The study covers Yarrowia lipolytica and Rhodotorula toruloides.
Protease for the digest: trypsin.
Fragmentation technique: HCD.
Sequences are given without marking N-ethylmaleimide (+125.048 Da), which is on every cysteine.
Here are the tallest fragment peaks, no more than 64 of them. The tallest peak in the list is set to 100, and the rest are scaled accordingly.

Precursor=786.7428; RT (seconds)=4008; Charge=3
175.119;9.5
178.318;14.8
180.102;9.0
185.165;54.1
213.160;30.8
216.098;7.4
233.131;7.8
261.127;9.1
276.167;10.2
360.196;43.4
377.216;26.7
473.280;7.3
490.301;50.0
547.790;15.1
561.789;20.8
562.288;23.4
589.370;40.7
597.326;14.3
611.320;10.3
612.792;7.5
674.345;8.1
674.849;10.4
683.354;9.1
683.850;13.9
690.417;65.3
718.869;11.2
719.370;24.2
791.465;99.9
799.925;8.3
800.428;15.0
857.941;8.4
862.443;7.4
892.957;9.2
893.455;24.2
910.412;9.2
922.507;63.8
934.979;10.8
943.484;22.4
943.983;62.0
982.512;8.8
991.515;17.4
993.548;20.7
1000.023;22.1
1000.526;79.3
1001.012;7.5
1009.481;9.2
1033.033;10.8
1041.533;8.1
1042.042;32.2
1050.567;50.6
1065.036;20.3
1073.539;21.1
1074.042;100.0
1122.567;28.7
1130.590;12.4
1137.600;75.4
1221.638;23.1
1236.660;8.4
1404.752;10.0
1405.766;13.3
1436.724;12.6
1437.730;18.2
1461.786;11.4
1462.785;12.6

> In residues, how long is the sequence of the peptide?
23 residues in total.

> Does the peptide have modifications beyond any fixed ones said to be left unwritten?
Yes. Modification(s): oxidation on M3.

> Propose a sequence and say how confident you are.
VLM(ox)LTADHGPAVSGAMTTVITTR 99%

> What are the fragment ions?
y1 at 175.119, a2 at 185.165, b2 at 213.160, internal SGA at 216.098, internal LM(ox)-CO at 233.131, internal LM(ox) at 261.127, y2 at 276.167, b3 at 360.196, y3 at 377.216, b4 at 473.280, y4 at 490.301, b11(2+) at 561.789, b11(2+)+i at 562.288, y5 at 589.370, b12(2+) at 611.320, b14-H2O(2+) at 674.345, b14-H2O(2+)+i at 674.849, b14(2+) at 683.354, b14(2+)+i at 683.850, y6 at 690.417, b15(2+) at 718.869, y7 at 791.465, y16(2+) at 799.925, y16(2+)+i at 800.428, y18(2+) at 892.957, y8 at 922.507, b19(2+) at 934.979, y19(2+) at 943.484, b20-H2O(2+) at 982.512, b20(2+) at 991.515, y9 at 993.548, y20(2+) at 1000.023, b21-H2O(2+) at 1033.033, b21(2+) at 1042.042, y10 at 1050.567, y21-NH3(2+) at 1065.036, y21(2+) at 1073.539, b11 at 1122.567, y11 at 1137.600, b12 at 1221.638, y12 at 1236.660, y14 at 1404.752, y14+i at 1405.766, b15 at 1436.724, b15+i at 1437.730, y15 at 1461.786, y15+i at 1462.785

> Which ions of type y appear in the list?
y1, y2, y3, y4, y5, y6, y7, y8, y9, y10, y11, y12, y14, y15, y16, y18, y19, y20 and y21.

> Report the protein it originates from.
ATP citrate synthase (Rt10032_c10g4086, A0A511KI61, Rhodotorula toruloides), residues 958 to 980 (not unique: other genes encoding it, 3).

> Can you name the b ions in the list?
b2, b3, b4, b11, b12, b14, b15, b19, b20 and b21.